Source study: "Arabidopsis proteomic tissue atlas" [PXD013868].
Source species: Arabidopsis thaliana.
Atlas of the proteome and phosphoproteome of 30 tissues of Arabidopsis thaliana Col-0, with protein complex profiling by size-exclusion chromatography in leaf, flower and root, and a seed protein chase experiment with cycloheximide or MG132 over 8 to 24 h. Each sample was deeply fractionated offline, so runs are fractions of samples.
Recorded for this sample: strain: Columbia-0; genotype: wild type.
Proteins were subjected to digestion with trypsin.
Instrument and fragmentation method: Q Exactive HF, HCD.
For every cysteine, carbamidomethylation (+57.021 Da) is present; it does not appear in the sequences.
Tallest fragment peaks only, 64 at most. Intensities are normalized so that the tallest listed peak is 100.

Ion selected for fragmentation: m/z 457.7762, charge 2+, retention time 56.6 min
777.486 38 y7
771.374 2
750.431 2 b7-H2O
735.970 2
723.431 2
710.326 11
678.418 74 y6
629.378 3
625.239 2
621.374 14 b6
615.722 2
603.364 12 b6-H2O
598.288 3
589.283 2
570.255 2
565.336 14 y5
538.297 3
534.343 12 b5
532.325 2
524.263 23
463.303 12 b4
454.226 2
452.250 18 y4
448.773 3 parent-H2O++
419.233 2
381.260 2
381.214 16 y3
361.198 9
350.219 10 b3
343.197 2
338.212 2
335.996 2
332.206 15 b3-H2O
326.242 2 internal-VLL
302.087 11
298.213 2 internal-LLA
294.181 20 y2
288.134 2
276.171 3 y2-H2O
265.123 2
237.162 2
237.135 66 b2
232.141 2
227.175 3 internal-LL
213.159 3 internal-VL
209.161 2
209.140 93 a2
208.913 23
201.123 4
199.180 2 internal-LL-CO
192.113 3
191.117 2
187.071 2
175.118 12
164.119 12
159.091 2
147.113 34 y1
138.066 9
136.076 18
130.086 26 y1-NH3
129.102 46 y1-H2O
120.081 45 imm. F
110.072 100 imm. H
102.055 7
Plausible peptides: {"HVLLASFK": "99%"}
Modified residues: none
Molecular formula: C44H71N11O10
Monoisotopic mass: 913.5385 Da
Mass error: -0.8 ppm
Measured neutral mass: 913.538 Da
Order not fixed by the main ion series: none